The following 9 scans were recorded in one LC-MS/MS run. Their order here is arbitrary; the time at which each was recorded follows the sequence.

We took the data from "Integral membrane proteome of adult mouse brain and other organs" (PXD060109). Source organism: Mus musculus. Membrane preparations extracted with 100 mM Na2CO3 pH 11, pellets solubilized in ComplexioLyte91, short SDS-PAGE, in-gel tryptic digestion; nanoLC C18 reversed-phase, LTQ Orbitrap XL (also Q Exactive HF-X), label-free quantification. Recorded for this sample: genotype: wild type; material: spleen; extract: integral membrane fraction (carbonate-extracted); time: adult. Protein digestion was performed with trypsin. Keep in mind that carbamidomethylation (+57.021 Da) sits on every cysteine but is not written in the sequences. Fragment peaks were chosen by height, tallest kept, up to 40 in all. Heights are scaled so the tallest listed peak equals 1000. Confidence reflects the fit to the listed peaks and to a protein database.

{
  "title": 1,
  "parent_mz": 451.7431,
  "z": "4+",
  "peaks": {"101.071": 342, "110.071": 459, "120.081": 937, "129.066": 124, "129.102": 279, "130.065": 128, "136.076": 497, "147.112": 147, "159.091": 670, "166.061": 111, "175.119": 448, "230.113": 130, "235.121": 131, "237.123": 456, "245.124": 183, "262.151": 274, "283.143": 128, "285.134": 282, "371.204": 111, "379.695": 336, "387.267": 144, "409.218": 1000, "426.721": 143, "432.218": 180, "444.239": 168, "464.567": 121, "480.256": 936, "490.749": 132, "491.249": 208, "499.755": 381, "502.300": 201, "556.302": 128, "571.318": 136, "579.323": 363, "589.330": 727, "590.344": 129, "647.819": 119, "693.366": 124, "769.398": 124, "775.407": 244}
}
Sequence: FHKDGALTQLNVAFSR
Estimated confidence: 99%
Peak annotations: y1 at 175.119 | y2 at 262.151 | y3 at 409.218 | y4 at 480.256 | y5 at 579.323 | y6 at 693.366 | b2 at 285.134 | b7 at 769.398 | b9^2 at 499.755 | b10^2 at 556.302 | b10^3 at 371.204 | y2-NH3 at 245.124 | b8-H2O^2 at 426.721 | b9-H2O^2 at 490.749 | int(GA) at 129.066 | int(TQ) at 230.113 | immonium Q at 101.071 | immonium H at 110.071 | immonium F at 120.081
Retention time: 85.8 min

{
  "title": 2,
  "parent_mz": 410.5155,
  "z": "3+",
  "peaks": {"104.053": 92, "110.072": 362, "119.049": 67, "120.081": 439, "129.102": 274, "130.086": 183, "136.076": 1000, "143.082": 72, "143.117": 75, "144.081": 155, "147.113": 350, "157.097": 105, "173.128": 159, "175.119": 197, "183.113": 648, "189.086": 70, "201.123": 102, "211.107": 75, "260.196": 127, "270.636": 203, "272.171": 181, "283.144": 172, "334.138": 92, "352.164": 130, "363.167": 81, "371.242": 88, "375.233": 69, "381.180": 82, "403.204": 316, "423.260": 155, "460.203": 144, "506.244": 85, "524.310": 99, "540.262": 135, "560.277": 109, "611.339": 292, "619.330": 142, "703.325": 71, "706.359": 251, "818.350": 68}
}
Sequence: YFTDYHGNGR
Estimated confidence: 99%
Peak annotations: y1 at 175.119 | y4 at 403.204 | y5 at 540.262 | y5^2 at 270.636 | y6 at 703.325 | y6^2 at 352.164 | y7 at 818.350 | y8^2 at 460.203 | a2 at 283.144 | immonium H at 110.072 | immonium F at 120.081 | immonium Y at 136.076
Retention time: 46.6 min

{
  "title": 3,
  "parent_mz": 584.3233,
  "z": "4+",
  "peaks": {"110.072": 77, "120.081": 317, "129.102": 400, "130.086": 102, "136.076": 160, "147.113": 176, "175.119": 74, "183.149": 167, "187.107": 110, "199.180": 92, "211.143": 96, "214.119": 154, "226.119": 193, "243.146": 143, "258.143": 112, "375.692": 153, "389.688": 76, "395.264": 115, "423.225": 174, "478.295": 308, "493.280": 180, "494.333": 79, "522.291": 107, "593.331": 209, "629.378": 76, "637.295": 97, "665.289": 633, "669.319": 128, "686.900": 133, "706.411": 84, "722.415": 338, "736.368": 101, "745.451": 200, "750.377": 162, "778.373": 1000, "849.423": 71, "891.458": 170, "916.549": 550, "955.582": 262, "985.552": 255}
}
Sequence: SERYELIADVNKPIIAVFEK
Estimated confidence: 99%
Peak annotations: y1 at 147.113 | y3 at 423.225 | y4 at 522.291 | y5 at 593.331 | y6 at 706.411 | y8 at 916.549 | y11^2 at 629.378 | y12^2 at 686.900 | y13^2 at 722.415 | b5 at 665.289 | b6 at 778.373 | b6^2 at 389.688 | b7 at 891.458 | y1-H2O at 129.102 | y1-NH3 at 130.086 | y2-H2O at 258.143 | a5 at 637.295 | a6 at 750.377 | int(PI-CO) at 183.149 | int(PI) at 211.143 | int(VN) at 214.119 | int(NK) at 243.146 | int(PIIA) at 395.264 | int(PIIAV) at 494.333 | immonium F at 120.081 | immonium Y at 136.076
Retention time: 124.4 min

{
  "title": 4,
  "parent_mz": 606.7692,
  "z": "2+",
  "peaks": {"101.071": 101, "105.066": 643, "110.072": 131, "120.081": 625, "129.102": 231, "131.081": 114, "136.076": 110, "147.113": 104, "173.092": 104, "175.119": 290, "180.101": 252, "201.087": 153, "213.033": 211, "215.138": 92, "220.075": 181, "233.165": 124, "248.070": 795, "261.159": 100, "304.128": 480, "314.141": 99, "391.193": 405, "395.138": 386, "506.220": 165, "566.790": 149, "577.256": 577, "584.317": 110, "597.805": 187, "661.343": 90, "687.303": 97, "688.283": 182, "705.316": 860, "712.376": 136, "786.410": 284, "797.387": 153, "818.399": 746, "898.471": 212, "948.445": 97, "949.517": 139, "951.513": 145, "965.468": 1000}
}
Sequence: SCFLQADSER
Estimated confidence: 99%
Peak annotations: y1 at 175.119 | y3 at 391.193 | y4 at 506.220 | y5 at 577.256 | y6 at 705.316 | y7 at 818.399 | y8 at 965.468 | b2 at 248.070 | b3 at 395.138 | y6-H2O at 687.303 | y6-NH3 at 688.283 | y8-NH3 at 948.445 | a2 at 220.075 | int(FL-CO) at 233.165 | int(FL) at 261.159 | immonium Q at 101.071 | immonium F at 120.081
Retention time: 59.1 min

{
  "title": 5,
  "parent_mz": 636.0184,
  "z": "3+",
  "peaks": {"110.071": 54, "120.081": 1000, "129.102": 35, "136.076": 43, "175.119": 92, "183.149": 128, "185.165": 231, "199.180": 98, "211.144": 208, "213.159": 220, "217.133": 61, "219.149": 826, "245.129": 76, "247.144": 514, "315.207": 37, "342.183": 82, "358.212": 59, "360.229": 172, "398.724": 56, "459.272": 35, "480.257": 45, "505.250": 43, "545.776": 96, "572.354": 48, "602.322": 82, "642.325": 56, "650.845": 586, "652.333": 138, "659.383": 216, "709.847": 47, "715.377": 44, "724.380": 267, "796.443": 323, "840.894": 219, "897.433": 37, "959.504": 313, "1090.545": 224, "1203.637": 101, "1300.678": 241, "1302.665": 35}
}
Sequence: FVLVFPLMYHSLNGIR
Estimated confidence: 99%
Peak annotations: y1 at 175.119 | y4 at 459.272 | y5 at 572.354 | y6 at 659.383 | y7 at 796.443 | y7^2 at 398.724 | y8 at 959.504 | y8^2 at 480.257 | y9 at 1090.545 | y9^2 at 545.776 | y10 at 1203.637 | y10^2 at 602.322 | y11 at 1300.678 | y11^2 at 650.845 | b2 at 247.144 | b3 at 360.229 | y11-NH3^2 at 642.325 | a2 at 219.149 | int(PL-CO) at 183.149 | int(VL-CO) at 185.165 | int(PL) at 211.144 | int(VL) at 213.159 | int(FP-CO) at 217.133 | int(FP) at 245.129 | int(PLM) at 342.183 | int(FPL) at 358.212 | int(PLMY) at 505.250 | immonium H at 110.071 | immonium F at 120.081 | immonium Y at 136.076
Retention time: 136.9 min

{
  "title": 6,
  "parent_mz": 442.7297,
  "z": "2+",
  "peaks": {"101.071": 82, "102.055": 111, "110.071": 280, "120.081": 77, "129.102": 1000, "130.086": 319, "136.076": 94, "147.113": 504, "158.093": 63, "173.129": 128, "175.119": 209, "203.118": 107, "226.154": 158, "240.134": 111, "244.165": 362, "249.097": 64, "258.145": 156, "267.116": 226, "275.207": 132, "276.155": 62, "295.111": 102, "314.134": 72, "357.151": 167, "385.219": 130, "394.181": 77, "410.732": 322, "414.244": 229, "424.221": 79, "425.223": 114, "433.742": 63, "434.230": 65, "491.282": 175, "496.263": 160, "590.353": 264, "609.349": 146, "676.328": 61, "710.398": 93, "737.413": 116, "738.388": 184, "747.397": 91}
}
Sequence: M[Oxidation]FVSEKK
Estimated confidence: 99%
Peak annotations: y1 at 147.113 | y2 at 275.207 | y4 at 491.282 | y5 at 590.353 | y6 at 737.413 | b2 at 295.111 | b3 at 394.181 | y1-H2O at 129.102 | y1-NH3 at 130.086 | a2 at 267.116 | parent-CH4SO^2 at 410.732 | immonium E at 102.055 | immonium F at 120.081
Retention time: 20.5 min

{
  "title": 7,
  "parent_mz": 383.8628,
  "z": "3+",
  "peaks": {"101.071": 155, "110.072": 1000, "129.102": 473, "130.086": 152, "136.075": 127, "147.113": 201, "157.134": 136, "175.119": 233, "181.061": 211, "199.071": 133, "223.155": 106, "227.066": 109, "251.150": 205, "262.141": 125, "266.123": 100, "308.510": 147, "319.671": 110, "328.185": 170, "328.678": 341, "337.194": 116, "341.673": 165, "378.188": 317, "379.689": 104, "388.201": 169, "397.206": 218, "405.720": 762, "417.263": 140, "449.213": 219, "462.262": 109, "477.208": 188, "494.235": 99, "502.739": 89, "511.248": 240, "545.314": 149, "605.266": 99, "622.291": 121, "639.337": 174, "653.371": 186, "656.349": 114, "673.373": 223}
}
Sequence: [Gln->pyro-Glu]-QDLHQQNRK
Estimated confidence: 99%
Peak annotations: y1 at 147.113 | y4 at 545.314 | y5 at 673.373 | y5^2 at 337.194 | y6^2 at 405.720 | y7^2 at 462.262 | y7^3 at 308.510 | b2 at 227.066 | b4 at 477.208 | b5 at 605.266 | y1-H2O at 129.102 | y1-NH3 at 130.086 | y5-NH3 at 656.349 | y5-NH3^2 at 328.678 | y6-NH3^2 at 397.206 | a2 at 199.071 | a4 at 449.213 | parent-NH3^3 at 378.188 | int(LH-CO) at 223.155 | int(LH) at 251.150 | int(HQ) at 266.123 | int(DLHQ) at 494.235 | immonium Q at 101.071 | immonium H at 110.072
Retention time: 19.1 min

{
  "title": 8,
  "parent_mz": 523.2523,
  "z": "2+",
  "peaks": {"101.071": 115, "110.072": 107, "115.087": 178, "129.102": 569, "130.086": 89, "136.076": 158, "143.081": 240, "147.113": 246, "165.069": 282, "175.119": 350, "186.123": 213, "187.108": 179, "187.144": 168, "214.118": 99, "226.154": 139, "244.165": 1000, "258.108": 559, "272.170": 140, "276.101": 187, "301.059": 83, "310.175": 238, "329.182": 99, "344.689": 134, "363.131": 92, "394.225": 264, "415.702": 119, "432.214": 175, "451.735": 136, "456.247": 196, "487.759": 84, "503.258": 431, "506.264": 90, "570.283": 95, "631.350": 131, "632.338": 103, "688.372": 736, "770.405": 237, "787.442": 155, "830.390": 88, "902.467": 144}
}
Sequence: M[Oxidation]QSLNPDPK
Estimated confidence: 99%
Peak annotations: y1 at 147.113 | y2 at 244.165 | y4 at 456.247 | y5 at 570.283 | y7 at 770.405 | b2 at 276.101 | b3 at 363.131 | y1-H2O at 129.102 | y1-NH3 at 130.086 | y2-H2O at 226.154 | int(QSL) at 329.182 | immonium Q at 101.071
Retention time: 34.5 min

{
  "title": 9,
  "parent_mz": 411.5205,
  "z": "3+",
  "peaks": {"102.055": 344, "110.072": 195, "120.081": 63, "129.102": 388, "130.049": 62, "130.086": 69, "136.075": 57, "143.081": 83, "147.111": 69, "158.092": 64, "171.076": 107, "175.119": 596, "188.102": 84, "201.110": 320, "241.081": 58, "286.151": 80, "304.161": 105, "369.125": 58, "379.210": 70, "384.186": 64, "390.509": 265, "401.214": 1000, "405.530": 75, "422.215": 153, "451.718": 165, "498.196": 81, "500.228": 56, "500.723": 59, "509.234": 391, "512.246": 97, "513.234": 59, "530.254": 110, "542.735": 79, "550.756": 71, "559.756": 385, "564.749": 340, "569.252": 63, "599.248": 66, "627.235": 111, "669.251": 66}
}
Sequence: NTDRSEEPER
Estimated confidence: 99%
Peak annotations: y1 at 175.119 | y2 at 304.161 | y3 at 401.214 | y3^2 at 201.110 | y4 at 530.254 | y7^2 at 451.718 | y8^2 at 509.234 | y9^2 at 559.756 | y1-NH3 at 158.092 | y2-H2O at 286.151 | y3-NH3 at 384.186 | y4-H2O at 512.246 | y4-NH3 at 513.234 | y8-H2O^2 at 500.228 | y8-NH3^2 at 500.723 | y9-H2O^2 at 550.756 | a2 at 188.102 | immonium E at 102.055
Retention time: 15.3 min